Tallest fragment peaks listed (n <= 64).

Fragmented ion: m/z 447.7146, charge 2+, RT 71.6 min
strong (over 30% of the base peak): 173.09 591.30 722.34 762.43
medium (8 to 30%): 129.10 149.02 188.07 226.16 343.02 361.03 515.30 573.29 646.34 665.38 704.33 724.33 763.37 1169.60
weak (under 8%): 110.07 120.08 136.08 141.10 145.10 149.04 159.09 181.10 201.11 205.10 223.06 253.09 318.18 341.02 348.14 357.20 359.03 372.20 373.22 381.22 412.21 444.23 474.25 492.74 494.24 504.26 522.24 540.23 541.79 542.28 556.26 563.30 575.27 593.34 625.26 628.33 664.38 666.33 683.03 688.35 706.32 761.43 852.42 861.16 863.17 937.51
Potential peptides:
1. MPKFSMPG 99%
Modified residues: none | Molecular formula: C40H63N9O10S2 | Error: +0.8 ppm | Share of listed intensity explained: 44% | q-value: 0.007 | From protein: Neuroblast differentiation-associated protein AHNAK (AHNAK, Q09666) | Neutral mass: 893.415 Da | Residues whose order the peaks leave open: M1-P2, P7-G8
What each peak is: 120.08 -> Imm-F | 173.09 -> y2 | 201.11 -> a2 | 226.16 -> int PK | 357.20 -> b3 | 373.22 -> int PKF | 494.24 -> int KFSM | 504.26 -> b4 | 563.30 -> a5 | 573.29 -> b5-H2O | 591.30 -> b5 | 666.33 -> y6 | 688.35 -> int PKFSMP | 704.33 -> b6-H2O | 722.34 -> b6

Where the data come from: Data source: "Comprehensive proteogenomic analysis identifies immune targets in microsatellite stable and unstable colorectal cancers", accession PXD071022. Organism(s): Homo sapiens. Experimental condition: material: primary tumor tissue (colon); clinical group: colorectal adenocarcinoma; extract: HLA class I peptides (W6/32 immunoprecipitation). Protease: none. Spectra from Orbitrap Ascend.